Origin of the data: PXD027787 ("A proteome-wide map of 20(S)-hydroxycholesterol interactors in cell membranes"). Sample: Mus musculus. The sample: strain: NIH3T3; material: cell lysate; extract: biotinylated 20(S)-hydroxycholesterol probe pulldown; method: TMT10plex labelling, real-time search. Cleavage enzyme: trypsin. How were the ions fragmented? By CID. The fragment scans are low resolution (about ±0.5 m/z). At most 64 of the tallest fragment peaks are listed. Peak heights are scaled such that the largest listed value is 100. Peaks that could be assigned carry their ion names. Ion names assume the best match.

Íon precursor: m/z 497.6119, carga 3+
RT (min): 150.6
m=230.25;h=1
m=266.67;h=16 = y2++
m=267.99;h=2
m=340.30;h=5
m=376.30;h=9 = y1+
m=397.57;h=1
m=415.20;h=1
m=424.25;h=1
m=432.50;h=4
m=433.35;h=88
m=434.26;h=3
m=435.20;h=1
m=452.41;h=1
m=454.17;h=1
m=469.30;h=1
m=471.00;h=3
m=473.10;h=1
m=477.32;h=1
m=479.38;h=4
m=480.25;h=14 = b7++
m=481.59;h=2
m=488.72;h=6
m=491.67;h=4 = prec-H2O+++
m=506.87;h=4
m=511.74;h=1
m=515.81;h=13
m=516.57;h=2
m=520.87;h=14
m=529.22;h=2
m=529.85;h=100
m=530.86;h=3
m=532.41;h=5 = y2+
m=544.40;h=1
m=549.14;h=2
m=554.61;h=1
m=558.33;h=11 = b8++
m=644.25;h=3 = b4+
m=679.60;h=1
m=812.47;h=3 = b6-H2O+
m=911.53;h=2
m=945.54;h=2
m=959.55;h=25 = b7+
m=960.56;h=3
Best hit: [TMT6plex]-DDALGEERK[TMT6plex]
Confidence in the match: 0.95
Could also be: -
Precursor error: -0.2 ppm; Explained intensity: 24%; Bond coverage: 3 of 8; Source protein: Cyclin-dependent kinase-like 2 (Cdkl2, Q9QUK0); Position in protein: 327-335; Species: Mus musculus; Order not fixed by the main ion series: D1-L4, G5-E7